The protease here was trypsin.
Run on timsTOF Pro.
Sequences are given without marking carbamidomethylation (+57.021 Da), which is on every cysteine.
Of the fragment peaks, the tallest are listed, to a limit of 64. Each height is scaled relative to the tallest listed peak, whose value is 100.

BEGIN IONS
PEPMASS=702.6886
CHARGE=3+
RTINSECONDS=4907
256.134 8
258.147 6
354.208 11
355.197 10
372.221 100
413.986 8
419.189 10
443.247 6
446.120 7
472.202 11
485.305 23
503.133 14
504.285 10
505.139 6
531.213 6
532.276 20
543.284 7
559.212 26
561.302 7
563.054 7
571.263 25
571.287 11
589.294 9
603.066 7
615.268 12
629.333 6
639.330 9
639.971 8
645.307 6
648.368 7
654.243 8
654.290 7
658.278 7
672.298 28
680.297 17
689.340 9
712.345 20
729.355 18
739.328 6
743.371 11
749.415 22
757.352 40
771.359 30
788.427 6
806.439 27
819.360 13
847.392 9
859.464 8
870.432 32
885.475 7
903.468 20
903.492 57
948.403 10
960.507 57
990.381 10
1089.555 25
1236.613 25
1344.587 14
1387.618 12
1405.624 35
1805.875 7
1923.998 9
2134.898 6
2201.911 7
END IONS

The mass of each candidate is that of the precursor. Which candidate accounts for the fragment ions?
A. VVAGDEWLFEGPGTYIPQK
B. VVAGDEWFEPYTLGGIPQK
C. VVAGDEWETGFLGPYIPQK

The peptide is VVAGDEWLFEGPGTYIPQK (A).

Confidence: 0.99
Ion assignments: y2-17 258.147 | y3-17 355.197 | y3 372.221 | internal PGTY 419.189 | y8-18^2 443.247 | y4 485.305 | internal PGTYI 532.276 | b6 571.263 | y5 648.368 | a7 729.355 | b7-18 739.328 | y6 749.415 | b7 757.352 | y7-18 788.427 | y7 806.439 | b8 870.432 | y8-18 885.475 | y8 903.492 | y9 960.507 | y10 1089.555 | y11 1236.613